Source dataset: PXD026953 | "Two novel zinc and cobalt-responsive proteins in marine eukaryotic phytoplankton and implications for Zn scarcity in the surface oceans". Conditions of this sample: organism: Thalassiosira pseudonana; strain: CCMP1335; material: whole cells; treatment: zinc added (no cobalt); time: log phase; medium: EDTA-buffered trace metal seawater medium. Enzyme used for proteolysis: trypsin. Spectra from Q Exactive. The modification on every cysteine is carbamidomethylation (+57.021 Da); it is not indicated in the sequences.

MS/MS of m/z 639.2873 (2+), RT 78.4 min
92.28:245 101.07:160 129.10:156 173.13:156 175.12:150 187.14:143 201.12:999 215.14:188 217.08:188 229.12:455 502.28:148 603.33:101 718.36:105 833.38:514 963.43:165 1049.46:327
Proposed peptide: DLSEDDTPMVR
How sure: 0.99
Share of listed intensity explained: 71%
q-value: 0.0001
Source protein: TOG domain-containing protein (THAPSDRAFT_24146, B8C992)
Precursor neutral mass: 1276.560 Da
Residues the ladder does not order: D1-L2, S3-E4, P8-V10
Annotation:
  175.12 y1
  502.28 y4
  603.33 y5
  718.36 y6
  833.38 y7
  1049.46 y9
  229.12 b2
  201.12 a2
  217.08 int(SE)